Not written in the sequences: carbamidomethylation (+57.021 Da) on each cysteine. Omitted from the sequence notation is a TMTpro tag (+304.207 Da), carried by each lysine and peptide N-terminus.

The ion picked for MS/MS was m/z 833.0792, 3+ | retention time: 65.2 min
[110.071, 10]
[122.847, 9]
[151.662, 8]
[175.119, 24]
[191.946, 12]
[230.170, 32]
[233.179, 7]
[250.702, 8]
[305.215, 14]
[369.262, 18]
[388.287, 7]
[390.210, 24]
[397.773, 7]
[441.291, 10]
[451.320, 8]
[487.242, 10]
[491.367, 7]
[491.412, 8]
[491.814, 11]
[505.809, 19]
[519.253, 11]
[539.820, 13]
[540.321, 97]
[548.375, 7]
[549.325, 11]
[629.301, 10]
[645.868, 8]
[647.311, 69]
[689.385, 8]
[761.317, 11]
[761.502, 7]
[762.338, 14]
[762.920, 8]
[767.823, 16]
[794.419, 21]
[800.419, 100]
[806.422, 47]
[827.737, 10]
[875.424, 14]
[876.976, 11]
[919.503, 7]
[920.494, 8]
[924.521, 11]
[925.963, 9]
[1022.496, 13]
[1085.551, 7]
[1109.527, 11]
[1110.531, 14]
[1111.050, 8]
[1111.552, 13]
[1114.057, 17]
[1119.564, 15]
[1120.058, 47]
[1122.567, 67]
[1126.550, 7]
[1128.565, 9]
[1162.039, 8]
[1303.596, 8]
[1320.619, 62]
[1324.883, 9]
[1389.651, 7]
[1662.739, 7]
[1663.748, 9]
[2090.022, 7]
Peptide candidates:
1) KGSES[+79.9663]PNSFLDQESQR [confident]
Calculated mass: 2496.2143 Da; Precursor error: +0.6 ppm; Intensity explained: 55%; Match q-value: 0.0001; Protein match: Connector enhancer of kinase suppressor of ras 3 (Cnksr3, Q8BMA3); Protein's organism: Mus musculus; Residues whose order the peaks leave open: P6-N7, S14-Q15
Peak labels:
y1: 175.119
cleaved tag: 305.215
b1²⁺: 369.262
y3: 390.210
b2²⁺: 397.773
b3²⁺: 441.291
b4²⁺: 505.809
y4: 519.253
b5-H3PO4²⁺: 540.321
y5-H2O: 629.301
b7-H3PO4²⁺: 645.868
y5: 647.311
b8-H3PO4²⁺: 689.385
y6: 762.338
b9-H3PO4²⁺: 762.920
p-H3PO4³⁺: 800.419
y7: 875.424
b11-H3PO4²⁺: 876.976
b11²⁺: 925.963
y8: 1022.496
y9: 1109.527
y9+i: 1110.531
y11-NH3: 1303.596
y11: 1320.619
y12-H3PO4: 1389.651
y15-H3PO4: 1662.739
y15-H3PO4+i: 1663.748
b13-H2O: 2090.022

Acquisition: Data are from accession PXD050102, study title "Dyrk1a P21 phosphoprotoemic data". Taxon: Mus musculus. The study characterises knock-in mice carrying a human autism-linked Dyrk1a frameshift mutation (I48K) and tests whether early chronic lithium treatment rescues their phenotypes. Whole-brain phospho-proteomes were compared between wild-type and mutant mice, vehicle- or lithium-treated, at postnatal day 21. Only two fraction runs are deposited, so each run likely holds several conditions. Experimental condition: material: whole brain; time: postnatal day 21; extract: phosphopeptide immunoaffinity enrichment. Digestion enzyme: trypsin. MS2 spectra: HCD, acquired on Orbitrap Fusion.